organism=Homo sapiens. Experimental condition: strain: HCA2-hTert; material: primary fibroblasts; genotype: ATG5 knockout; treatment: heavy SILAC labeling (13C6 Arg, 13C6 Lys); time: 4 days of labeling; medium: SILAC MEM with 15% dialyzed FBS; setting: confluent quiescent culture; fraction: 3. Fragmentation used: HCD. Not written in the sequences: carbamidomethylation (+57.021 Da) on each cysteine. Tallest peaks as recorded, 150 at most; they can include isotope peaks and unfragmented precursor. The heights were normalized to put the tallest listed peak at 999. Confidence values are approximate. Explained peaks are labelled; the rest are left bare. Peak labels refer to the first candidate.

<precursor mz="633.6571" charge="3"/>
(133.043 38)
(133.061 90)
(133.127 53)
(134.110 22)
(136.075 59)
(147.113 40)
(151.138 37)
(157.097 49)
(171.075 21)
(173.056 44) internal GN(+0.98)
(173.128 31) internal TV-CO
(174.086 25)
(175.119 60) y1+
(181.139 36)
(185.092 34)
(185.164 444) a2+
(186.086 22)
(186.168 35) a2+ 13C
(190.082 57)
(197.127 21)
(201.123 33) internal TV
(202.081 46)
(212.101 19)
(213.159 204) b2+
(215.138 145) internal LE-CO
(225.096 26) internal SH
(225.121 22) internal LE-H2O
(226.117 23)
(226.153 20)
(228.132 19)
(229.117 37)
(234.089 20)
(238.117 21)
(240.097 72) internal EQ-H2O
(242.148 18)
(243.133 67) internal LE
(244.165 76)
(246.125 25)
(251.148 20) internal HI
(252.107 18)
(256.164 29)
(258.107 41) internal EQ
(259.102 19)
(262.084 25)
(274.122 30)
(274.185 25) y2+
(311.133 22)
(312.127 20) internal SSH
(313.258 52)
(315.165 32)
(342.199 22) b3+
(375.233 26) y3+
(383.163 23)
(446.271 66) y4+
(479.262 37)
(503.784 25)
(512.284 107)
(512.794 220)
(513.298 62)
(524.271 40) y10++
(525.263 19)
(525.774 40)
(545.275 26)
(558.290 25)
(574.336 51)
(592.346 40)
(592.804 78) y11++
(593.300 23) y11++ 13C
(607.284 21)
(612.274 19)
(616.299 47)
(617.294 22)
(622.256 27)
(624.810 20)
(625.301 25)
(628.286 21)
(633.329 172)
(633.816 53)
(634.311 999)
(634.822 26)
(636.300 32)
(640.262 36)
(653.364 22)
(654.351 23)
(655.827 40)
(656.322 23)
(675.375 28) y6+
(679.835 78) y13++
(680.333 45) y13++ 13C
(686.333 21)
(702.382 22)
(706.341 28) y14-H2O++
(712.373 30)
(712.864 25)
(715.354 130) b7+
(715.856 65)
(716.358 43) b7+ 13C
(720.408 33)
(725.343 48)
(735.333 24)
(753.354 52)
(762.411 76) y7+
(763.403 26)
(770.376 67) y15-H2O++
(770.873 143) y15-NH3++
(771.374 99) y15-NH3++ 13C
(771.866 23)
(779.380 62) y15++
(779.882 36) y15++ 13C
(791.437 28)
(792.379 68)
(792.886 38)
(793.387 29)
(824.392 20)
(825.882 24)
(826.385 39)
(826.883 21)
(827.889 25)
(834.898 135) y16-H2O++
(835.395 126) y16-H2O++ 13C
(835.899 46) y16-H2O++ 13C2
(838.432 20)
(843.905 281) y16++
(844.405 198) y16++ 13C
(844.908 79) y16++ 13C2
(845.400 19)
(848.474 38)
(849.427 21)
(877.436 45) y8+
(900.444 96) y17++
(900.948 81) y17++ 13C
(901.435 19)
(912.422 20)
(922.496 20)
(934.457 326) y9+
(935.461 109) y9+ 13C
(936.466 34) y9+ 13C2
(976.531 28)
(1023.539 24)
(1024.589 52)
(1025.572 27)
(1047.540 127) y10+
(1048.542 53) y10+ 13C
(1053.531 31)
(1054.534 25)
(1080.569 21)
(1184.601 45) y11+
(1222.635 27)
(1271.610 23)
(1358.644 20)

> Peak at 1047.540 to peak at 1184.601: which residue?
Taking the difference yields 137.061, in agreement with histidine (H), residue mass 137.059.

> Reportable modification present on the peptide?
Reportable modification: yes; deamidation on N11.

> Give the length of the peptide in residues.
It contains 18 residues.

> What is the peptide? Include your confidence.
VLEQASSHIGN(+0.98)STQATVR
Probability: 0.99

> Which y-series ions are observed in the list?
y1, y2, y3, y4, y6, y7, y8, y9, y10, y11, y13, y15, y16 and y17.